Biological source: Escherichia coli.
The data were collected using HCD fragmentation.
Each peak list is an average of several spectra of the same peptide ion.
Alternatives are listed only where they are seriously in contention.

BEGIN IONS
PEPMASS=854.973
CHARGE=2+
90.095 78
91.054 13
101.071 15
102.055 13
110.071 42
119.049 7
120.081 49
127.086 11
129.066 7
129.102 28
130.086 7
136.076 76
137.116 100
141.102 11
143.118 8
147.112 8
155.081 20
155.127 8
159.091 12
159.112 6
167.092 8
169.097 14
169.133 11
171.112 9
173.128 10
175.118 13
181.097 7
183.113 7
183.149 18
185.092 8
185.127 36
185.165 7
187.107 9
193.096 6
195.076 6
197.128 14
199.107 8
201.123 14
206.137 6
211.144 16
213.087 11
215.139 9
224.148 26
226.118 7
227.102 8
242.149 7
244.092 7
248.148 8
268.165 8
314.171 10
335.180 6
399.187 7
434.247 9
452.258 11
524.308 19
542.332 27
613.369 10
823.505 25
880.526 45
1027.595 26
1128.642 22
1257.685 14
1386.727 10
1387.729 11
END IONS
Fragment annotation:
m/z 185.127: y1 +R[Label:13C(6)15N(4)]
m/z 542.332: y4 +PLF
m/z 613.369: y5 +A
m/z 823.505: y7 +PL
m/z 880.526: y8 +G
m/z 1027.595: y9 +F
m/z 1128.642: y10 +T
m/z 1257.685: y11 +E
m/z 1386.727: y12 +E
m/z 187.107: b2 +VS
m/z 452.258: b4 +K[Label:13C(6)15N(2)]E
m/z 169.097: b2-H2O
m/z 434.247: b4-H2O
m/z 159.112: a2
m/z 268.165: internal GPL
m/z 102.055: E immonium
m/z 120.081: F immonium
m/z 1387.729: y12 isotope
Best candidate: VSK[Label:13C(6)15N(2)]EETFGPLAPLFR[Label:13C(6)15N(4)]
Match probability: 99%
Molecular formula: C67[13C]12H123N13[15N]6O22
Monoisotopic mass: 1707.9315 Da
Explained intensity: 31%
Protein match: Succinate-semialdehyde dehydrogenase [NADP(+)] GabD (gabD, P25526)
Species: Escherichia coli